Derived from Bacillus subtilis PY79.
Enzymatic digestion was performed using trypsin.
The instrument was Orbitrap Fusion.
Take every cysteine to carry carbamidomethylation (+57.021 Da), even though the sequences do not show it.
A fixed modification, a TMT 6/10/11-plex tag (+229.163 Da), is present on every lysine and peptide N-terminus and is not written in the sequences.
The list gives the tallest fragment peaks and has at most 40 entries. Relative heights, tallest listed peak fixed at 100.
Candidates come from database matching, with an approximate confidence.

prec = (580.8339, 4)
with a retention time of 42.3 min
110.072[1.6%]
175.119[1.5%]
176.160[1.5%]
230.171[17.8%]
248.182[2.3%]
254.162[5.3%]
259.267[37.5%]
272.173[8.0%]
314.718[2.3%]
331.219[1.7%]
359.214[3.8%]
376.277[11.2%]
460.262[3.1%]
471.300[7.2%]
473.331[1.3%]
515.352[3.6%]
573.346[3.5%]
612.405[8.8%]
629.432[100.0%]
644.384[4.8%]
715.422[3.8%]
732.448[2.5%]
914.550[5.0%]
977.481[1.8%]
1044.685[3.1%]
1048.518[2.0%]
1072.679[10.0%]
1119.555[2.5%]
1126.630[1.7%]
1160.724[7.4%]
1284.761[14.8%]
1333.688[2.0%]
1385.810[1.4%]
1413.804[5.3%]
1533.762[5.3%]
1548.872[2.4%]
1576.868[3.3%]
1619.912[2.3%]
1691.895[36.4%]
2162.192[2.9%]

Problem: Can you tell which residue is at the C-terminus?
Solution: Lysine, symbol K.

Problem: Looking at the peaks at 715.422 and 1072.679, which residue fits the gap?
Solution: The distance between the peaks is 357.257, which fits the residue mass of lysine (K) with a TMT 6/10/11-plex tag, 357.258.

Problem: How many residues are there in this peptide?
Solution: 14 amino acid residues.

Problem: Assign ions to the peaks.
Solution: 376.28 is y1 +K, 629.43 is y3 +PR, 359.21 is b1 +E, 460.26 is b2 +T, 573.35 is b3 +L, 644.38 is b4 +A, 715.42 is b5 +A, 1072.68 is b6 +K, 1284.76 is b8 +PD, 1413.80 is b9 +E, 1576.87 is b10 +Y, 1691.90 is b11 +D, 515.35 is y2-NH3, 612.41 is y3-NH3, 331.22 is a1, 1044.69 is a6, 1385.81 is a9, 1548.87 is a10, 254.16 is PR internal, 230.17 is cleaved tag

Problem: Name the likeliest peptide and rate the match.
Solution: ETLAAKPDEYDPRK
Certainty: 99%

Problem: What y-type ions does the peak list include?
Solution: y1 and y3.

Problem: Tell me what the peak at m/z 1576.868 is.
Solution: The annotation at m/z 1576.868 is b10, which stands for the first 10 residues (ETLAAKPDEY), charge 1+.

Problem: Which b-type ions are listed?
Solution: b1, b2, b3, b4, b5, b6, b8, b9, b10 and b11.

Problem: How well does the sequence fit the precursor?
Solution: Theoretical m/z 580.8334; mass error +0.9 ppm.